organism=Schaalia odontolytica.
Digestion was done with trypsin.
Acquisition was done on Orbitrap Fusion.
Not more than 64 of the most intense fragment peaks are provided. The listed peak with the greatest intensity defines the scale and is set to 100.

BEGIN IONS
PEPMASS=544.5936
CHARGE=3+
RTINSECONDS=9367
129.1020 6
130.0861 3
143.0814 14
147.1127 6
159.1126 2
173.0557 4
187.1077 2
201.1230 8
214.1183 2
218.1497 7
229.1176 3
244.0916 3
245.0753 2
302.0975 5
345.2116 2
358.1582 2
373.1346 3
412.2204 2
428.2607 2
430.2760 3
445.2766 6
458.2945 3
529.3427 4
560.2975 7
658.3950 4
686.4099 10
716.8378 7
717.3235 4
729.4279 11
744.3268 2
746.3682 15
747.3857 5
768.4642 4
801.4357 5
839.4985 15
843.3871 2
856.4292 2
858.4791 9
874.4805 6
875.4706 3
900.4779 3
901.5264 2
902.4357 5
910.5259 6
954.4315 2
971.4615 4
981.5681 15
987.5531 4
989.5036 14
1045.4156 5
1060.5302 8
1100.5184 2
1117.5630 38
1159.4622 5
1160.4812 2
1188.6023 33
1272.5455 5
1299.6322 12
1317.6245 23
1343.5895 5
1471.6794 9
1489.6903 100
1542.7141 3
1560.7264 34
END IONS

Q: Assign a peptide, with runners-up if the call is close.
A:
1) AAGDEAGADKWDNLAK (prob. 99%)

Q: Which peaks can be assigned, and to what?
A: y1+ at 147.1127 | y2+ at 218.1497 | y4+ at 445.2766 | y5+ at 560.2975 | y7+ at 874.4805 | y8+ at 989.5036 | y10+ at 1117.5630 | y11+ at 1188.6023 | y13++ at 716.8378 | y14+ at 1489.6903 | y15+ at 1560.7264 | b2+ at 143.0814 | y1-H2O+ at 129.1020 | y1-NH3+ at 130.0861 | y2-NH3+ at 201.1230 | y12-H2O+ at 1299.6322 | y14-H2O+ at 1471.6794 | y15-H2O+ at 1542.7141 | internal GD at 173.0557 | internal AGD at 244.0916 | internal DE at 245.0753 | internal GDE at 302.0975 | internal AGDE at 373.1346

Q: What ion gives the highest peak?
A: m/z 1489.6903 is identified as y14+, representing the last 14 residues (GDEAGADKWDNLAK), charge 1+.

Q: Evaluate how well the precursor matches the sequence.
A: We calculate m/z 544.5935, so the error is +0.2 ppm.

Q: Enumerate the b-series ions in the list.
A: b2.

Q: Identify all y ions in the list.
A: y1, y2, y4, y5, y7, y8, y10, y11, y13, y14 and y15.